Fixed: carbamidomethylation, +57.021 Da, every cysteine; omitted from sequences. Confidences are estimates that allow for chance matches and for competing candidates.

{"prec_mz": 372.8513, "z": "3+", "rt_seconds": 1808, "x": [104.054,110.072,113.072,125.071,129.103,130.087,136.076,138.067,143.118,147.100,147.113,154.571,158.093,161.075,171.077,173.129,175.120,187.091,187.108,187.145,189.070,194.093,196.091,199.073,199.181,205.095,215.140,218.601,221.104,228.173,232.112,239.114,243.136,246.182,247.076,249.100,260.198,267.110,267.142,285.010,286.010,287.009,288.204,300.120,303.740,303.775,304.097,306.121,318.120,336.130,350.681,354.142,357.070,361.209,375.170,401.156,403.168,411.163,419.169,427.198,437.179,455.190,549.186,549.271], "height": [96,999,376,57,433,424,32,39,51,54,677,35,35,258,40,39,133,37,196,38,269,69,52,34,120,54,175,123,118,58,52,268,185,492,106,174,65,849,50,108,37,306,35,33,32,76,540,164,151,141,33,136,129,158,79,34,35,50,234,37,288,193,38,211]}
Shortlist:
#1 HESTLGMDVK (99%)
Elemental formula: C46H77N13O17S; Theoretical neutral mass: 1115.5281 Da; Backbone bonds with an ion: 7 of 9; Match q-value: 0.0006; Precursor neutral mass: 1115.532 Da; Residues the ladder does not order: H1-E2, G6-M7
Peak assignments: imm. M 104.05; imm. H 110.07; y1-H2O 129.10; y1-NH3 130.09; y1 147.11; internal-GM-CO 161.08; internal-TL-CO 187.15; internal-GM 189.07; internal-TL 215.14; y2-H2O 228.17; a2 239.11; y2 246.18; internal-MD 247.08; b2-H2O 249.10; b2 267.11; internal-GMD 304.10; b3-H2O 336.13; b3 354.14; y3 361.21; internal-GMDV 403.17; a4 427.20; b4-H2O 437.18; b4 455.19; y5 549.27

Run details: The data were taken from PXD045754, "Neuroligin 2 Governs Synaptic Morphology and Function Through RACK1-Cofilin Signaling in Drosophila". The biological material was derived from Drosophila melanogaster. Sample conditions: extract: affinity pull-down. The protein sample was treated with trypsin for digestion. Fragmentation was carried out by HCD, with Q Exactive as the instrument.